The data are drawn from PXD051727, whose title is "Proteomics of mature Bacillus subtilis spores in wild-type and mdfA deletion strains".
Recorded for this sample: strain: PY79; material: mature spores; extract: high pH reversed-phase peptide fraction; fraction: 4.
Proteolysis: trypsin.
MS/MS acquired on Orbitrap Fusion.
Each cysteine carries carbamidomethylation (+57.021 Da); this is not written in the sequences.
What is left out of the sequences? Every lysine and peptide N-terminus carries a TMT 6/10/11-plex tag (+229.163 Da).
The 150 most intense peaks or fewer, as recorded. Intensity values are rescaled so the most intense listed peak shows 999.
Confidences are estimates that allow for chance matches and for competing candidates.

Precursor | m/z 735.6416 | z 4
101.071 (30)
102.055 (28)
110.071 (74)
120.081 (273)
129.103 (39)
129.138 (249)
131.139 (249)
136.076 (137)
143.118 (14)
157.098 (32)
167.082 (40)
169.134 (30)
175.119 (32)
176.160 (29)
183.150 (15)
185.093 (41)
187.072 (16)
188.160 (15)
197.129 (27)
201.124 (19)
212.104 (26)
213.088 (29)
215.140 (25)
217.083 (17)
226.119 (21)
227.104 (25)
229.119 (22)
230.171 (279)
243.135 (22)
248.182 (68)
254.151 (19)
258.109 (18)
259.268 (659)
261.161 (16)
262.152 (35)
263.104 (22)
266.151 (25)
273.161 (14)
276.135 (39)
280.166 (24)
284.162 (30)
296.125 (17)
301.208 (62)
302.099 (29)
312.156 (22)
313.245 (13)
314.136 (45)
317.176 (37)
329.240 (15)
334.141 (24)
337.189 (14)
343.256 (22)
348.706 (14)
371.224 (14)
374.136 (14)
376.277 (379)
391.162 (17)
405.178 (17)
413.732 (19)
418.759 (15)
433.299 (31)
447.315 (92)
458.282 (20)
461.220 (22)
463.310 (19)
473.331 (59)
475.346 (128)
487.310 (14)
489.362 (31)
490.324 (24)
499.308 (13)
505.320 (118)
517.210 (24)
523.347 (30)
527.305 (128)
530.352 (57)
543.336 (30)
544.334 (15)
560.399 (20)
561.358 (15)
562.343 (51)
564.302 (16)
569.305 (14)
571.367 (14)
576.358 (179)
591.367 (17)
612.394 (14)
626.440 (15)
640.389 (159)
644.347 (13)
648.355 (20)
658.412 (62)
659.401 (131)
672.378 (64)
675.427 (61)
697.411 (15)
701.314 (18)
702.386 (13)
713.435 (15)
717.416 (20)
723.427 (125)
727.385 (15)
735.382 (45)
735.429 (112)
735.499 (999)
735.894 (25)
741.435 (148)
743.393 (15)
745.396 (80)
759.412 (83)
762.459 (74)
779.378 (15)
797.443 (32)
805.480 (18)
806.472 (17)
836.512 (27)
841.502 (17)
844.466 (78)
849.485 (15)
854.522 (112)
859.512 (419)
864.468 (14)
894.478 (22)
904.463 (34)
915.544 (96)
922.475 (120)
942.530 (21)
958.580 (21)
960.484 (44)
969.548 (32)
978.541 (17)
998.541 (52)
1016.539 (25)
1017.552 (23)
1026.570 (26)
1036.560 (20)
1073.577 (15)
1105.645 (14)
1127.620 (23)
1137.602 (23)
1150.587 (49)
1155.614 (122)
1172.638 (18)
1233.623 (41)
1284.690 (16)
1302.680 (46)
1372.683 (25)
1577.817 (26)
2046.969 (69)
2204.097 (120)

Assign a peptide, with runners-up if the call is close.
APELTLDGEFQFDAAFVPSVAEK (almost certain)

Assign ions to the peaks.
  101.07 immonium Q
  102.06 immonium E
  120.08 immonium F
  129.14 reporter ion
  131.14 reporter ion
  230.17 intact tag
  258.11 int(DAA)
  266.15 int(VPS-H2O)
  280.17 y3-NH3^2+
  284.16 int(VPS)
  301.21 b1
  302.10 int(DGE)
  334.14 int(GEF)
  376.28 y1
  391.16 int(QFD)
  405.18 int(EFQ)
  487.31 y2-H2O
  499.31 a3
  505.32 y2
  527.31 b3
  576.36 y3
  612.39 a4
  640.39 b4
  675.43 y4
  723.43 b5-H2O
  741.44 b5
  762.46 y5
  836.51 b6-H2O
  841.50 y6-H2O
  854.52 b6
  859.51 y6
  958.58 y7
  969.55 b7
  1026.57 b8
  1105.65 y8
  1127.62 a9
  1137.60 b9-H2O
  1150.59 y19^2+
  1155.61 b9
  1302.68 b10
  1577.82 b12

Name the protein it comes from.
Phosphate acetyltransferase (pta, P39646), residues 228 to 250.

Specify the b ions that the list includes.
b1, b3, b4, b5, b6, b7, b8, b9, b10 and b12.

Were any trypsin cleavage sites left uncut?
The peptide contains none.